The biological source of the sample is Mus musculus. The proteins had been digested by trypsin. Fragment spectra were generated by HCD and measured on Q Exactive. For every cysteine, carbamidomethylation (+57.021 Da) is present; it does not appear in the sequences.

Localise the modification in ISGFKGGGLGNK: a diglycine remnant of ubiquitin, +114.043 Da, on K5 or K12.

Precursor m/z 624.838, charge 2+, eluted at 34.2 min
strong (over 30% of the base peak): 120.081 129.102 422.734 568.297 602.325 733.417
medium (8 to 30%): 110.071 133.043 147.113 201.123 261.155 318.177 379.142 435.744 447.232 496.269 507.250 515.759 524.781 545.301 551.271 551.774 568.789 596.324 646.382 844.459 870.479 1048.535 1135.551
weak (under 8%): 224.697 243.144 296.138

The site of modification is K5; the peptide is ISGFK[+114.0429]GGGLGNK. The fragment evidence, y1 at 147.113 and y3 at 318.177, agrees with K5 but not with K12.

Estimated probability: 99%
Interpreted peaks: [(602.325, "y7"), (568.297, "y11++"), (120.081, "imm F"), (129.102, "y1-H2O"), (422.734, "y8++"), (524.781, "y10++"), (844.459, "y8"), (201.123, "b2"), (447.232, "internal-GFK[+114.0429]"), (147.113, "y1"), (496.269, "y9++"), (261.155, "y2"), (318.177, "y3"), (545.301, "y6"), (243.144, "y2-H2O")]
Likely co-fragmented peptide: FACHSASLTVR [z=2] - b3 379.142, y6 646.382, y7 733.417, y8 870.479